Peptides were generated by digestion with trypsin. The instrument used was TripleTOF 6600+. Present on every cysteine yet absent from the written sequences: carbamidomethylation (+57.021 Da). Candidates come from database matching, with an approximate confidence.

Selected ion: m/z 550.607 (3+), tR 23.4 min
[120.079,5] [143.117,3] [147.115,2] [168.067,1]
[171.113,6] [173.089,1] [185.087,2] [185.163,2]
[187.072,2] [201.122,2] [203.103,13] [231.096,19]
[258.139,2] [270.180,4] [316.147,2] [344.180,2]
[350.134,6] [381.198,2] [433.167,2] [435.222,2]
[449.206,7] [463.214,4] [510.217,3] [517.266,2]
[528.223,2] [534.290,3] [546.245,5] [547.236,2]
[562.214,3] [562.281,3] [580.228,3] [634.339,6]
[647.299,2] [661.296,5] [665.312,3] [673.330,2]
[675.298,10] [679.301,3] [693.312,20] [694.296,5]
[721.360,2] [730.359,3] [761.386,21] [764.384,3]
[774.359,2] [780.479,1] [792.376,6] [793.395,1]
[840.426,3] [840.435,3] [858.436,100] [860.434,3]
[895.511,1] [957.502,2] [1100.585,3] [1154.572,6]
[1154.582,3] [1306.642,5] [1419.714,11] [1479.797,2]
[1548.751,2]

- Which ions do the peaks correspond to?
  858.436 y7
761.386 y6
693.312 b6
231.096 b2
203.103 a2
1419.714 y12
675.298 b6-H2O
449.206 internal-SDFV
792.376 b7
350.134 internal-SDF
120.079 imm(F)
1306.642 y11
546.245 b5
463.214 internal-ISDF
840.426 y7-H2O
764.384 a7
665.312 a6
528.223 b5-H2O
647.299 y5-NH3
774.359 b7-H2O
1548.751 y13
147.115 y1
201.122 internal-IS
344.180 b3
381.198 y6++
957.502 y8

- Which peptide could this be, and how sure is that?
  - TEISDFVPPEMKEK | 0.99